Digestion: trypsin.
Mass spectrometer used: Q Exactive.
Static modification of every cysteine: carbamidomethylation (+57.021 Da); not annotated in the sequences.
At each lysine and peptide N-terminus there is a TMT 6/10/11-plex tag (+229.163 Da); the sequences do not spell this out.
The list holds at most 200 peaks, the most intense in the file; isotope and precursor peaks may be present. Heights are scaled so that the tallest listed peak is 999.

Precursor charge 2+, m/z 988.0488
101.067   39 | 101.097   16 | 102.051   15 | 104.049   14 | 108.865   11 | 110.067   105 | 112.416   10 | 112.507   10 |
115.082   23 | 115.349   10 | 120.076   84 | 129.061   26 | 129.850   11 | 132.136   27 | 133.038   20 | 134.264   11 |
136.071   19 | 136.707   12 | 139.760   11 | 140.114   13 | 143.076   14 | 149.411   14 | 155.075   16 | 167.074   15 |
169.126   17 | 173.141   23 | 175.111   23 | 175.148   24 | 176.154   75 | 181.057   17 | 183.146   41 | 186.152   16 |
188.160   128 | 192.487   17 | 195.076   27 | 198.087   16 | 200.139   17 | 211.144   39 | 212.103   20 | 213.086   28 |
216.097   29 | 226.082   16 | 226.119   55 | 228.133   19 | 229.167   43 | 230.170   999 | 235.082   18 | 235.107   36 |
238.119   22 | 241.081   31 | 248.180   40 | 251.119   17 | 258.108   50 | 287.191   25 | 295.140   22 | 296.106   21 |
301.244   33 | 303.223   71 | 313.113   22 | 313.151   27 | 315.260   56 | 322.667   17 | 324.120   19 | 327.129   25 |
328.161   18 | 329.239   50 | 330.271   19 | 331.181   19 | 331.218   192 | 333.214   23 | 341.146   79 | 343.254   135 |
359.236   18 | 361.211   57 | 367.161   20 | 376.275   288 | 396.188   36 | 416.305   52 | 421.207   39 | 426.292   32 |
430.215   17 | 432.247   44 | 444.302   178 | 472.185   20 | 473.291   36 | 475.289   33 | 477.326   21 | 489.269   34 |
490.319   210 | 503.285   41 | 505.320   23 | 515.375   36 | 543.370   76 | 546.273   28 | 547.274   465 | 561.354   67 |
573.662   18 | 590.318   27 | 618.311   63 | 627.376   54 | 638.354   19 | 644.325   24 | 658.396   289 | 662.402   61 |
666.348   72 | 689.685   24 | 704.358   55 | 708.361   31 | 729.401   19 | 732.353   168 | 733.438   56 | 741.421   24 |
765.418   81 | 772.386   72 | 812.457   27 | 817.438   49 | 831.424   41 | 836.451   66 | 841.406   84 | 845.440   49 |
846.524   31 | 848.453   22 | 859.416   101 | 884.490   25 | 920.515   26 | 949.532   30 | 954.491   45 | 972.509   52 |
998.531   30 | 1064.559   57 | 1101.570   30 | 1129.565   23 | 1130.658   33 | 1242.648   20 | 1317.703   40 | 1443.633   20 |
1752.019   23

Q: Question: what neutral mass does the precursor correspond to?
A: (m/z − 1.00728) × 2 = 1974.083 Da.

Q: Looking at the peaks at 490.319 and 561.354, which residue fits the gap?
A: The gap amounts to 71.035; the matching residue is alanine (A) at residue mass 71.037.

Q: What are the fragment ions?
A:
y1 +K 376.275
y2 +N 490.319
y3 +A 561.354
y4 +T 662.402
y5 +A 733.438
y6 +L 846.524
y10 1317.703
b1 +T 331.218
b2 +L 444.302
b3 +V 543.370
b4 +D 658.396
b6 +PE 884.490
b7 +N 998.531
b8 +M 1129.565
b9 +L 1242.648
y2-NH3 473.291
y11-NH3^2 708.361
b2-H2O 426.292
a1 303.223
a2 416.305
a3 515.375
int PEN 341.146
int PENM 472.185
cleaved tag 230.170

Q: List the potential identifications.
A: TLVDPENMLATANK
Confidence: 99%
Lower-ranked matches: nothing close

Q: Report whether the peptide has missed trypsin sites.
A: Count: 0.

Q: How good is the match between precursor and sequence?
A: The m/z calculates to 988.0504, so the error is -1.6 ppm.

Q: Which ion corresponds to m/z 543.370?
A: m/z 543.370: b3, the first 3 residues (TLV), charge 1+.